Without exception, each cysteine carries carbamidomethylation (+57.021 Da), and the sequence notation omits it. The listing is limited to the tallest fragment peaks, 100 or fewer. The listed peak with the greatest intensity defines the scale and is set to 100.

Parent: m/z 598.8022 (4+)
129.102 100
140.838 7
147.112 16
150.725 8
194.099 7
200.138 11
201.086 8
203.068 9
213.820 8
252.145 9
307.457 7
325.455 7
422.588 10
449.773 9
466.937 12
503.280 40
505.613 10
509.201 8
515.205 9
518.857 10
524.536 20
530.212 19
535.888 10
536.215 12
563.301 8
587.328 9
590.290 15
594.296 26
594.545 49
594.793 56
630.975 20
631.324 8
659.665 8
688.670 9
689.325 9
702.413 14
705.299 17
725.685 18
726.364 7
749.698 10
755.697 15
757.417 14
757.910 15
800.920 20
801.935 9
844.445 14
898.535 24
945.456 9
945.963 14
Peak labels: 147.112 [y1] | 503.280 [y5] | 252.145 [y5(2+)] | 702.413 [y7] | 898.535 [y9] | 449.773 [y9(2+)] | 466.937 [y13(3+)] | 757.417 [y14(2+)] | 800.920 [y15(2+)] | 844.445 [y16(2+)] | 563.301 [y16(3+)] | 659.665 [y19(3+)] | 688.670 [y20(3+)] | 200.138 [b2] | 705.299 [b7] | 945.456 [b18(2+)] | 725.685 [b21(3+)] | 129.102 [y1-H2O] | 594.296 [parent-H2O(4+)] | 594.545 [parent-NH3(4+)] | 201.086 [int(AE)] | 203.068 [int(SD)] | 594.793 [parent-NH3(4+) iso1] | 945.963 [b18(2+) iso1]
Sequence: KAESSSDSSDDEKKPVAKPTSAK (0.99)
Molecular formula: C98H166N28O41
Monoisotopic mass: 2391.1765 Da
Bond coverage: 12 of 22
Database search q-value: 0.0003
Order not fixed by the main ion series: K1-A2, S5-D7, D11-K14, P15-V16, A17-K18, P19-S21

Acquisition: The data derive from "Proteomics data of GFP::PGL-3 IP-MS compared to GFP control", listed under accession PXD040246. Organism of origin: Caenorhabditis elegans. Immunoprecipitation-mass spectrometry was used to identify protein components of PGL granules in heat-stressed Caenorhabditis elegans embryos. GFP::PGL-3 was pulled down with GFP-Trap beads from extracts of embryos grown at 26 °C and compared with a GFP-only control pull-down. The sample: material: embryos; treatment: heat stress (26 °C); extract: GFP-Trap immunoprecipitation. Enzymatic digestion was performed using trypsin. Data were collected with HCD fragmentation on Orbitrap Exploris 480.